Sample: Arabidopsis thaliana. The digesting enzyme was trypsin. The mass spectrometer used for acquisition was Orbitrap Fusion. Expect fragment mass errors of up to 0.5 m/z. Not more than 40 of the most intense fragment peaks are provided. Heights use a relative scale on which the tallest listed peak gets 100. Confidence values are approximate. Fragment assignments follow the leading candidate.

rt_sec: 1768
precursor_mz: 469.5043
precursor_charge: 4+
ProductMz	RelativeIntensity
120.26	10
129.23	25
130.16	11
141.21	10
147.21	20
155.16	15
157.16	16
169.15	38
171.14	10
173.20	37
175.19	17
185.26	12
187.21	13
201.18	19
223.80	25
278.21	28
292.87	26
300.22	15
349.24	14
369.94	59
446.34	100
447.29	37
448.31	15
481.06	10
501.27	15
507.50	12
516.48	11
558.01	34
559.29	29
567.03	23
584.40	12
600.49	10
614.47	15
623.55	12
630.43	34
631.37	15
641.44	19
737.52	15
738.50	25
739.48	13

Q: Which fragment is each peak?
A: y1 147.21; y2 278.21; y3 349.24; y3^2+ 175.19; y4 446.34; y4^2+ 223.80; y5 559.29; y6 630.43; b4 501.27; b9^2+ 481.06; b10^2+ 516.48; b11^2+ 567.03; b12^2+ 623.55; b10-H2O^2+ 507.50; b11-H2O^2+ 558.01; b12-H2O^2+ 614.47; b2^2+ or y1-H2O 129.23; y4 iso1 447.29; y6 iso1 631.37

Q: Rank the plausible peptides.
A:
#1 KKEDPTSSSATLALPAMK, probability 0.99

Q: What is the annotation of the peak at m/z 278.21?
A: The m/z 278.21 peak is y2, meaning the last 2 residues (MK), charge 1+.

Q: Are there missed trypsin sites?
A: It contains 2, located after K1 and K2.

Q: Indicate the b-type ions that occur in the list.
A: b4, b9, b10, b11 and b12.

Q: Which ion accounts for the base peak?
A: For m/z 446.34, the assignment is y4: the last 4 residues (PAMK), charge 1+.